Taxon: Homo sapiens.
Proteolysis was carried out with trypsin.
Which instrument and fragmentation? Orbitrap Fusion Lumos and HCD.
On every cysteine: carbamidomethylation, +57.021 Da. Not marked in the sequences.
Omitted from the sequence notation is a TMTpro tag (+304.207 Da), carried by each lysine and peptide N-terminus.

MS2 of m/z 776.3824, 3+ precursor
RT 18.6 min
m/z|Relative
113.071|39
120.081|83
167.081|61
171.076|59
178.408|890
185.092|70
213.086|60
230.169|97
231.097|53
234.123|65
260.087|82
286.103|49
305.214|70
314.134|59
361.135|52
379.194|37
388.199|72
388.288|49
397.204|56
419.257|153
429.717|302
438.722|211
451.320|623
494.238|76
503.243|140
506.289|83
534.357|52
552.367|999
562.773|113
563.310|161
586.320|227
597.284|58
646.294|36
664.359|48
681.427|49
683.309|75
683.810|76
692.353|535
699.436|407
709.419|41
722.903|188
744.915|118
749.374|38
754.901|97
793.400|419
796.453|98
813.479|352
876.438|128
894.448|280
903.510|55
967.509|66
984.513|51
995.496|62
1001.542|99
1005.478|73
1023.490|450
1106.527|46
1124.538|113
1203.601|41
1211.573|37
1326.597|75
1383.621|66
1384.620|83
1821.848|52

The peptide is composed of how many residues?
Length: 16 residues.

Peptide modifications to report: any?
No reportable modification.

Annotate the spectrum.
y1 451.320; y2 552.367; y3 699.436; y4 813.479; y6 1001.542; y8 1203.601; y14 1821.848; b1 419.257; b2 506.289; b3 563.310; b4 692.353; b5 793.400; b6 894.448; b7 1023.490; b8 1124.538; b9 1211.573; b10 1326.597; b11 1383.621; y2-H2O 534.357; y3-H2O 681.427; y4-NH3 796.453; y6-NH3 984.513; b6-H2O 876.438; b7-H2O 1005.478; b8-H2O 1106.527; a4 664.359; a7 995.496; internal-ET-H2O 213.086; internal-ET 231.097; internal-SDG 260.087; internal-TSDG 361.135; immonium F 120.081; cleaved tag 305.214; b11 iso1 1384.620

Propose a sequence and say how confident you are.
NSGETTETSDGMNFTK
Probability: 99%

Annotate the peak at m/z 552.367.
At m/z 552.367: y2, corresponding to the last 2 residues (TK), charge 1+.

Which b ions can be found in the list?
b1, b2, b3, b4, b5, b6, b7, b8, b9, b10 and b11.

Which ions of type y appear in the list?
y1, y2, y3, y4, y6, y8 and y14.